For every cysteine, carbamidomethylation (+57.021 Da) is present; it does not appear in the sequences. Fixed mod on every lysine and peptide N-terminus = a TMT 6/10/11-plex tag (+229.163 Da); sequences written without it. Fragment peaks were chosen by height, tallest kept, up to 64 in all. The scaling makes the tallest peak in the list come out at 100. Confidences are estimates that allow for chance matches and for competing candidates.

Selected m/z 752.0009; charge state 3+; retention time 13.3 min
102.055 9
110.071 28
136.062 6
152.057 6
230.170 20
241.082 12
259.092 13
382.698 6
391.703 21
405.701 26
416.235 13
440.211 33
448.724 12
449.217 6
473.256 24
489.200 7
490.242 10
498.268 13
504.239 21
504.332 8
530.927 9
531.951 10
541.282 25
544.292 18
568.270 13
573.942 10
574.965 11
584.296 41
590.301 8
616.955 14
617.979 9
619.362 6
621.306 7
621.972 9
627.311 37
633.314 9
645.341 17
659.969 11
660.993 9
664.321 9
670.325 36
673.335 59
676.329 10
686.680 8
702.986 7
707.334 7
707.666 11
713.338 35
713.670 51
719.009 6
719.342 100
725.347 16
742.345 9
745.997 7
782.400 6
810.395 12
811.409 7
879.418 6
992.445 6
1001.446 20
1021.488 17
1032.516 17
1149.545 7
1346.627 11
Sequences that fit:
1. GEQEHS(ph)QQKEEEEE | 99%
Modified residues: phosphorylation on S6; Elemental formula: C83[13C]8H143N22[15N]2O40P; Monoisotopic mass: 2252.9840 Da; Bonds covered: 7 of 13; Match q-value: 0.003; Protein match: Chromogranin-A (CHGA, P10645); Taxon: Homo sapiens; Observed mass: 2252.981 Da
Peak annotations: imm(E) 102.055; imm(H) 110.071; whole tag 230.170; y2-H2O+ 259.092; b5++ 405.701; b2+ 416.235; b6-H3PO4++ 440.211; b6++ 489.200; b7-H3PO4++ 504.239; b3+ 544.292; b8-H3PO4++ 568.270; a4+ 645.341; b4+ 673.335; precursor-H3PO4+++ 719.342; y10-H3PO4++ 742.345; precursor-H2O+++ 745.997; a5+ 782.400; b5+ 810.395; b6-H3PO4+ 879.418; y6+ 1021.488; y7+ 1149.545; y9-H3PO4+ 1346.627

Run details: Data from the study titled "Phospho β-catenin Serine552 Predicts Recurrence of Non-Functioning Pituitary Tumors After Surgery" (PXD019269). Organism of origin: Homo sapiens. Protein cleavage by trypsin. The spectra come from LTQ Orbitrap, and fragmentation was by HCD.